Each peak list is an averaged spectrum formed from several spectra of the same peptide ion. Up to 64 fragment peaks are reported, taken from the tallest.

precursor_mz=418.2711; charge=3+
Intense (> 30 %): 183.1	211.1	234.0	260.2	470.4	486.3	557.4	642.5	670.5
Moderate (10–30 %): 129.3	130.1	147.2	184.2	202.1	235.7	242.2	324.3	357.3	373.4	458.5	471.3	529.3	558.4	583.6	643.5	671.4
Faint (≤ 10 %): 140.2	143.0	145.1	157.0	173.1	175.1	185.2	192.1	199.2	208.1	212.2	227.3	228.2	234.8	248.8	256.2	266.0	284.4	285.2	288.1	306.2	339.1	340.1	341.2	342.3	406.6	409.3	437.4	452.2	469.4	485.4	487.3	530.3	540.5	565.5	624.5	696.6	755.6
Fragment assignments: 147.2 y1; 235.7 y4++; 242.2 y2-H2O; 256.2 b2; 260.2 y2; 357.3 b3; 373.4 y3; 469.4 b4-NH3; 470.4 y4; 471.3 y4 iso1; 486.3 b4; 487.3 b4 iso1; 557.4 b5; 558.4 b5 iso1; 583.6 y5; 670.5 b6; 671.4 b6 iso1; 696.6 y6
Call: RVTEALLPLLK (almost certain)
Formula: C58H105N15O15; Explained intensity: 48%; Order not shown by the fragments: R1-V2

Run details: Sampled organism(s): Zea mays. Fragmentation by HCD. Fragment tolerance: 0.5 m/z.